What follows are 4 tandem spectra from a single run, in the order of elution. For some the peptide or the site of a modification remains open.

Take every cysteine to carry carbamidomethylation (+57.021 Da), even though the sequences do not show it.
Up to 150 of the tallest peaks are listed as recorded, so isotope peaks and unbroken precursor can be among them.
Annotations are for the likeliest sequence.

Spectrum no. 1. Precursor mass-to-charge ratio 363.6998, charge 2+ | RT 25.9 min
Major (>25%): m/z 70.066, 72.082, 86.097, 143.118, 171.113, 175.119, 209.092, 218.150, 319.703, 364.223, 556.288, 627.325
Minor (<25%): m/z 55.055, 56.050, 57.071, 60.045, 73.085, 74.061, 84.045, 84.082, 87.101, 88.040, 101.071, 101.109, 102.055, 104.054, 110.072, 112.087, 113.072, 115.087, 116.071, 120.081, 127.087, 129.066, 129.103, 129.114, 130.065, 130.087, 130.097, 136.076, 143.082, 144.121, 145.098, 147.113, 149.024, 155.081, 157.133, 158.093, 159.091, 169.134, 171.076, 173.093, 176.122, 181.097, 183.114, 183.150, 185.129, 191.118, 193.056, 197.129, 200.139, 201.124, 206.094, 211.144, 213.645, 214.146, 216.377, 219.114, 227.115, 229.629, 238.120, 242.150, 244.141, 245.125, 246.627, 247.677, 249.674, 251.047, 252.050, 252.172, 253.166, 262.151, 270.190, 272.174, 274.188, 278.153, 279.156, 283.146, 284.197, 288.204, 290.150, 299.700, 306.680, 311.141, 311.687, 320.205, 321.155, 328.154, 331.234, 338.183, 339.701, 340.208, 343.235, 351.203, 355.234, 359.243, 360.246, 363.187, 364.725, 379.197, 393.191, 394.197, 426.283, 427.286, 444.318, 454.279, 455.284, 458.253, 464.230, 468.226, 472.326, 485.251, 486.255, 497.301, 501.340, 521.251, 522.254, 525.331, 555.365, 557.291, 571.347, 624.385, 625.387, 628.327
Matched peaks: none made
Proposed peptide: unidentified
Measured neutral mass: 725.385 Da

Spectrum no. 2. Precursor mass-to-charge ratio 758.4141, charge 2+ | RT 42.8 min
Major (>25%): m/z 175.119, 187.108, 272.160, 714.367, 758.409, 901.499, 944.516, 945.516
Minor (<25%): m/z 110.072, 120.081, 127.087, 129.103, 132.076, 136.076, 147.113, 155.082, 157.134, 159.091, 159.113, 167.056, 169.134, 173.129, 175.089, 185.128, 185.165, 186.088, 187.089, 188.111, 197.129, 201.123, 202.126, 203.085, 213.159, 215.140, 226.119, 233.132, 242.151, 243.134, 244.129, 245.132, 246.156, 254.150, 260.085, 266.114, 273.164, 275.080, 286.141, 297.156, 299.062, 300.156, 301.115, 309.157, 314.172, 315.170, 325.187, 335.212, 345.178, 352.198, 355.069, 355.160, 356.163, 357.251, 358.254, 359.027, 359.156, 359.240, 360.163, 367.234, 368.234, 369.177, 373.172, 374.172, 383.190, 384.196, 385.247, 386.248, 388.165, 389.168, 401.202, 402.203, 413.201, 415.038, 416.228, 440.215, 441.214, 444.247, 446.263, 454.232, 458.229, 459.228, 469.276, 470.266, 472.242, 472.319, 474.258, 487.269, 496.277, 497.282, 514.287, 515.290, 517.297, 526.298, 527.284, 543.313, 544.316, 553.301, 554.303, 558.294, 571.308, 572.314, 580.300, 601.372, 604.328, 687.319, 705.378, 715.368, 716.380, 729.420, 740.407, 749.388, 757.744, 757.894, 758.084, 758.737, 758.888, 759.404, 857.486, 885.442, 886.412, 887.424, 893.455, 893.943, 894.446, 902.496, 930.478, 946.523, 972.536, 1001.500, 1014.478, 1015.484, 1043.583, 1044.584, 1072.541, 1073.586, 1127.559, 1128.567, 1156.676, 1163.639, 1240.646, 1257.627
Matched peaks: none made
Proposed peptide: none found
Measured neutral mass: 1514.814 Da

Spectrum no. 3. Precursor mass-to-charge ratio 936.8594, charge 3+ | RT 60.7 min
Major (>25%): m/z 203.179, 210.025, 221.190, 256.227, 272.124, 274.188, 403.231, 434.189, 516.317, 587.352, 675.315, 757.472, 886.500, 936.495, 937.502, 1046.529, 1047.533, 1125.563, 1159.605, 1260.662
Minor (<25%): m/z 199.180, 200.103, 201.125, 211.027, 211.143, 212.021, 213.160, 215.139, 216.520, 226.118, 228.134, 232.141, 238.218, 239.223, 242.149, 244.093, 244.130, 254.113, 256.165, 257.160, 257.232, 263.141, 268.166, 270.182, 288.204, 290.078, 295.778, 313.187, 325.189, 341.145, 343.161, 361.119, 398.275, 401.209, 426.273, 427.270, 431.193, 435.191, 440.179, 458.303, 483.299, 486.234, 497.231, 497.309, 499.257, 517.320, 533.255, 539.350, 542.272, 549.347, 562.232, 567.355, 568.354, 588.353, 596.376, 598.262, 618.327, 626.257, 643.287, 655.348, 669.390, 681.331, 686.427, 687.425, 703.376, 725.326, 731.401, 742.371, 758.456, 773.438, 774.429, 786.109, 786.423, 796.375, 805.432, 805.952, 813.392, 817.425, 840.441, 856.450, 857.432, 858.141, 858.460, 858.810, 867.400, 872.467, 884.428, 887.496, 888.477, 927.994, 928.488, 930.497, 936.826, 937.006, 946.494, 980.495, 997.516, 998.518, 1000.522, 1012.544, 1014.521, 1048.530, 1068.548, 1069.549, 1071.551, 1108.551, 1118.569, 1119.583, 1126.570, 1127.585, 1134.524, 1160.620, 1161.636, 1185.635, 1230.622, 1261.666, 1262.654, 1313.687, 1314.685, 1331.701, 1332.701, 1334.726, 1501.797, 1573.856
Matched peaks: none made
Proposed peptide: unidentified
Measured neutral mass: 2807.556 Da

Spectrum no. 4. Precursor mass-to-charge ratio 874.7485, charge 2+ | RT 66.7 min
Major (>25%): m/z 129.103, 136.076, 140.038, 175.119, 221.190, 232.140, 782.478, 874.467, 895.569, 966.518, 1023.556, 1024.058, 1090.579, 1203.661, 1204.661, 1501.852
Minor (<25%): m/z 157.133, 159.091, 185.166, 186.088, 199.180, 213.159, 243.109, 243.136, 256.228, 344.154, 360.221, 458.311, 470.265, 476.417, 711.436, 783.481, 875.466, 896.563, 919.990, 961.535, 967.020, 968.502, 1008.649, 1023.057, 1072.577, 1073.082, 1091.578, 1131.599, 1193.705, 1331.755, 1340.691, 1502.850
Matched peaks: none made
Proposed peptide: none found
Measured neutral mass: 1747.482 Da

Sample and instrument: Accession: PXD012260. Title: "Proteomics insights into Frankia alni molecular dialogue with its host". Sample from Frankia alni ACN14a. Conditions of this sample: strain: ACN14a. Digestion protease: trypsin. These spectra were measured on Q Exactive.